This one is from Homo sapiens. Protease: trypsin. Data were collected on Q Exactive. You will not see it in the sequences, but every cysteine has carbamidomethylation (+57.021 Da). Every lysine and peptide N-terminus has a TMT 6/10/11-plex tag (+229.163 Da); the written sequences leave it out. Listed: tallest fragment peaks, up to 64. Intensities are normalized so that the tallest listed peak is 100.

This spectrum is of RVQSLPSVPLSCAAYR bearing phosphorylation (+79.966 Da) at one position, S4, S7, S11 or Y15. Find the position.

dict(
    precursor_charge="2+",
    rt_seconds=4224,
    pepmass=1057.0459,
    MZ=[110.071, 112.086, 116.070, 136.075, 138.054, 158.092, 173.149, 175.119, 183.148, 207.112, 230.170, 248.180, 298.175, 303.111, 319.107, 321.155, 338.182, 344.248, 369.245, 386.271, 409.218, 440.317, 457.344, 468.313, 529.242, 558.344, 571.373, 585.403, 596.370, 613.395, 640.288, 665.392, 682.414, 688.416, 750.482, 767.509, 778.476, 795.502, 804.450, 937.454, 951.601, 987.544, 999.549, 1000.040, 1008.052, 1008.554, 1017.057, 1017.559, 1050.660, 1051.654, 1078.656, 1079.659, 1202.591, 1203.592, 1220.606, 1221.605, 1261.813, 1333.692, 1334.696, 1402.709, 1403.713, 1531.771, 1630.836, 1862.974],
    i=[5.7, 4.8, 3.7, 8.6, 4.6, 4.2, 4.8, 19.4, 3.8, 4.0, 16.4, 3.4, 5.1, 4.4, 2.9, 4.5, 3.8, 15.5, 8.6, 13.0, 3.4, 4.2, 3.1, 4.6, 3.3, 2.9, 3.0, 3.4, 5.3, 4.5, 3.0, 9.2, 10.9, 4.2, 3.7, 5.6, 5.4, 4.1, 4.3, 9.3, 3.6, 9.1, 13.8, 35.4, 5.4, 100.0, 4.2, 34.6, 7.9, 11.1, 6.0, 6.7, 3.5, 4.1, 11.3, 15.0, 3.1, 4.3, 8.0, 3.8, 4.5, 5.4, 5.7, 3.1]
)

S4 fits y11 at 1220.606 and y12 at 1333.692; the alternative, S7, fails to. S4 accounts for y8 at 937.454, y11 at 1220.606 and y12 at 1333.692, which S11 cannot do. S4 fits y8 at 937.454, y11 at 1220.606 and y12 at 1333.692; the alternative, Y15, fails to. Site = S4; peptide = RVQS[+79.9663]LPSVPLSCAAYR.

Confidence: 99%
Ions assigned: 112.086 immonium R-NH3, 136.075 immonium Y, 158.092 y1-NH3, 175.119 y1, 230.170 intact tag, 298.175 internal LPS, 303.111 internal CAA, 319.107 internal SCA, 321.155 y2-NH3, 338.182 y2, 386.271 b1, 409.218 y3, 457.344 a2, 468.313 b2-NH3, 529.242 internal PLSCA, 585.403 a3, 596.370 b3-NH3, 613.395 b3, 640.288 y5, 682.414 b4-H3PO4, 688.416 b11-H3PO4 2+, 795.502 b5-H3PO4, 937.454 y8, 1008.052 parent-H3PO4 2+, 1078.656 b8-H3PO4, 1079.659 b8-H3PO4 isotope, 1202.591 y11-H2O, 1203.592 y11-H2O isotope, 1220.606 y11, 1221.605 y11 isotope, 1333.692 y12, 1402.709 y13-H3PO4, 1403.713 y13-H3PO4 isotope